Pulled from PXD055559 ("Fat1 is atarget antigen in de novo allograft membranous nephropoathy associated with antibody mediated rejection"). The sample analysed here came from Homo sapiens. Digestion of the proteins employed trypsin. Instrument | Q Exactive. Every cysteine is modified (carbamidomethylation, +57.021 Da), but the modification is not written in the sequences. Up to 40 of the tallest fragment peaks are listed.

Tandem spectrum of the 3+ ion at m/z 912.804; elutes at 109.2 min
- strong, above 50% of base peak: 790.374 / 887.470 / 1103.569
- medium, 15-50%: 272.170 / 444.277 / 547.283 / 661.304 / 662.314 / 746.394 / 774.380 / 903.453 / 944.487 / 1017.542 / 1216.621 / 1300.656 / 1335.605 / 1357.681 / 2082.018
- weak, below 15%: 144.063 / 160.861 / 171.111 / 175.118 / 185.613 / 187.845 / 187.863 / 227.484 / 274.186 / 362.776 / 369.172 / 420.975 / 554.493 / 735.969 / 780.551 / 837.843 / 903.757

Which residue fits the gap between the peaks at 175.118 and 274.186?
Taking the difference yields 99.068, in agreement with valine (V), residue mass 99.068.

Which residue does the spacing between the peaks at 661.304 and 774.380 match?
Taking the difference yields 113.076, in agreement with leucine or isoleucine (L/I), residue mass 113.084.

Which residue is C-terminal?
Arginine, written R.

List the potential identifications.
  RNDFQLIGIQDGYLSLLQDSGEVR - very strong, 99%

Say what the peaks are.
175.12: y1, 274.19: y2, 547.28: y5, 662.31: y6, 790.37: y7, 903.45: y8, 1103.57: y10, 661.30: b5, 774.38: b6, 887.47: b7, 944.49: b8, 1300.66: b11, 1357.68: b12, 746.39: a6, 171.11: int(IG)

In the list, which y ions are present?
y1, y2, y5, y6, y7, y8 and y10.

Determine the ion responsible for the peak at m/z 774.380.
What appears at m/z 774.380 is b6, namely the first 6 residues (RNDFQL), charge 1+.